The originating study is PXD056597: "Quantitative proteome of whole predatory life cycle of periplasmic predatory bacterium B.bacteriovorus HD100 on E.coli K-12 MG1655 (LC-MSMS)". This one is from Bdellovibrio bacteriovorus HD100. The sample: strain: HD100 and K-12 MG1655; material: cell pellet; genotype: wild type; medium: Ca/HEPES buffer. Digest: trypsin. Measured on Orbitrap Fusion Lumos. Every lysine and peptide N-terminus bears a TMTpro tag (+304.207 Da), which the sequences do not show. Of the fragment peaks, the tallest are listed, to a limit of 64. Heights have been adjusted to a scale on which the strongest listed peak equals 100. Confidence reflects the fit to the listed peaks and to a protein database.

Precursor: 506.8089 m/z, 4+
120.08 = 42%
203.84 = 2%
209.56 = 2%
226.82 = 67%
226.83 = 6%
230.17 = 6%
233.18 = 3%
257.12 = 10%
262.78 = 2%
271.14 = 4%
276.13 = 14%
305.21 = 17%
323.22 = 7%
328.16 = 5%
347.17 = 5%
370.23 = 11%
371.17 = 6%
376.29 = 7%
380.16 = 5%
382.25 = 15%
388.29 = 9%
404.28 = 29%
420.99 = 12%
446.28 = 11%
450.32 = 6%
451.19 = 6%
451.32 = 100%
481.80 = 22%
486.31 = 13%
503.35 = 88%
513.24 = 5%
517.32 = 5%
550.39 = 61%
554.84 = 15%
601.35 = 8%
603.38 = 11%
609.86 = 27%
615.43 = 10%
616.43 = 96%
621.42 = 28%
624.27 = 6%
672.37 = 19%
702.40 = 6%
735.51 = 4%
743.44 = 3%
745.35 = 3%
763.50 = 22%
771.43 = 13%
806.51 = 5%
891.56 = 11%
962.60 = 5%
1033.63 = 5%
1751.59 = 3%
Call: VVLFQAANANAAVK
Posterior probability: 0.99
Close rivals: none
Modifications: only the fixed ones
Elemental formula: C80[13C]14H156N20[15N]4O24
Calculated monoisotopic mass: 2023.2075 Da
Matched intensity: 62%
Protein match: DUF4288 domain-containing protein (Bd1363, Q6MN97)
Protein positions: 37-50
Observed mass: 2023.206 Da
Order not fixed by the main ion series: N8-A9, N10-A11
Annotated peaks:
120.08 = 42% Imm-F
203.84 = 2% ?
209.56 = 2% ?
226.82 = 67% ?
226.83 = 6% ?
230.17 = 6% ?
233.18 = 3% ?
257.12 = 10% internal AAN
262.78 = 2% ?
271.14 = 4% internal QAA
276.13 = 14% internal FQ
305.21 = 17% tag ion
323.22 = 7% ?
328.16 = 5% internal AANA
347.17 = 5% internal FQA
370.23 = 11% ?
371.17 = 6% internal ANAN
376.29 = 7% a1
380.16 = 5% ?
382.25 = 15% ?
388.29 = 9% ?
404.28 = 29% b1
420.99 = 12% ?
446.28 = 11% ?
450.32 = 6% ?
451.19 = 6% ?
451.32 = 100% y1
481.80 = 22% ?
486.31 = 13% ?
503.35 = 88% b2
513.24 = 5% ?
517.32 = 5% ?
550.39 = 61% y2
554.84 = 15% ?
601.35 = 8% ?
603.38 = 11% ?
609.86 = 27% ?
615.43 = 10% ?
616.43 = 96% b3
621.42 = 28% y3
624.27 = 6% ?
672.37 = 19% ?
702.40 = 6% ?
735.51 = 4% a4
743.44 = 3% ?
745.35 = 3% ?
763.50 = 22% b4
771.43 = 13% ?
806.51 = 5% y5
891.56 = 11% b5
962.60 = 5% b6
1033.63 = 5% b7
1751.59 = 3% ?